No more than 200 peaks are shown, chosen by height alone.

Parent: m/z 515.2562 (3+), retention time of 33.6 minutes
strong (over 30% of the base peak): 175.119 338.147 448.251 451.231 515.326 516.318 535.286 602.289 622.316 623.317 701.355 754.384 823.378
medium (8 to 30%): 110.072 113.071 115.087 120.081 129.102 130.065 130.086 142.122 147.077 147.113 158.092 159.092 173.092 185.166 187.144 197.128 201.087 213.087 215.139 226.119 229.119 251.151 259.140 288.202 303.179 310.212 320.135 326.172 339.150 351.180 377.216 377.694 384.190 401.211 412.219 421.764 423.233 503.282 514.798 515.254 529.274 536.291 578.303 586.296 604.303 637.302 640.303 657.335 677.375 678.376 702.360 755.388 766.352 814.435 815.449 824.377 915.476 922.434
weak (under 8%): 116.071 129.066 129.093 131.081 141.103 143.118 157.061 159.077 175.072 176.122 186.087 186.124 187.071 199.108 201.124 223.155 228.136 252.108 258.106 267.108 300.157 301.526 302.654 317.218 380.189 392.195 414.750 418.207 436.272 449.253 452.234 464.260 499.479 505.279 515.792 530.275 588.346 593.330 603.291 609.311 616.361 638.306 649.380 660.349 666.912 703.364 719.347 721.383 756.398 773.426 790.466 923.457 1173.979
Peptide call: AEHIWEGVSSATTR
Conf.: very high
Modified residues: none
Chemical formula: C66H102N20O23
Theoretical neutral mass: 1542.7427 Da
Error: +2.7 ppm
Explained intensity: 37%
From protein: Pup--protein ligase (pafA, A0ABY6I4L8)
Location: 172-185
Precursor neutral mass: 1542.747 Da
Marked peaks: [(622.316, "y6"), (175.119, "y1"), (338.147, "b3"), (535.286, "y5"), (448.251, "y4"), (823.378, "b7"), (451.231, "b4"), (623.317, "y6 isotope"), (110.072, "immonium H"), (377.216, "y3"), (824.377, "b7 isotope"), (259.140, "y2-NH3"), (423.233, "a4"), (159.092, "immonium W"), (173.092, "a2"), (158.092, "y1-NH3"), (604.303, "y6-H2O"), (339.150, "b3 isotope"), (536.291, "y5 isotope"), (922.434, "b8"), (766.352, "b6"), (201.087, "b2"), (226.119, "b4++"), (320.135, "b3-H2O"), (176.122, "y1 isotope"), (449.253, "y4 isotope"), (721.383, "y7"), (452.234, "b4 isotope"), (302.654, "y6-H2O++")]
Apparently also in the isolation window: LTIVSPDAGR (2+), giving b2 215.139, y3 303.179, y4 418.207, y5 515.254, y6 602.289, y7 701.355

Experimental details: Organism(s): Streptomyces peucetius subsp. caesius. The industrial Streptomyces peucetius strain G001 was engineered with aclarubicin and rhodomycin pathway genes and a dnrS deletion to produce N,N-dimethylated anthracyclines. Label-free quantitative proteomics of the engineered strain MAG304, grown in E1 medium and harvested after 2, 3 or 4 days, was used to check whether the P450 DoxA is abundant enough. Proteins were cut into peptides with trypsin. Peptides were fragmented with HCD and the spectra were recorded on Q Exactive HF.